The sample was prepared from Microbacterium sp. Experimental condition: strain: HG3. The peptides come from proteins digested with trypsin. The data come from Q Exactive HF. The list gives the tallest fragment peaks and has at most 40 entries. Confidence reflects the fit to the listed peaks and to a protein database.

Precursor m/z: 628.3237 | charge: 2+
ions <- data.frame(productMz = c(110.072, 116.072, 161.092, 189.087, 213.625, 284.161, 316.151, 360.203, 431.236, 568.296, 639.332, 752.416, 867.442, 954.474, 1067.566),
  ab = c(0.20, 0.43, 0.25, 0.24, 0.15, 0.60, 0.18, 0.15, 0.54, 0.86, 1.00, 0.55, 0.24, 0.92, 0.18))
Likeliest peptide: STLSDLAHAQGR
ID confidence: 99%
Formula: C51H86N18O19
Error: +0.9 ppm
Explained intensity: 91%
Backbone bonds with an ion: 8 of 11
Assigned peaks: 110.072 -> immonium H, 161.092 -> a2, 189.087 -> b2, 284.161 -> b3-H2O, 316.151 -> internal LSD, 360.203 -> y3, 431.236 -> y4, 568.296 -> y5, 639.332 -> y6, 752.416 -> y7, 867.442 -> y8, 954.474 -> y9, 1067.566 -> y10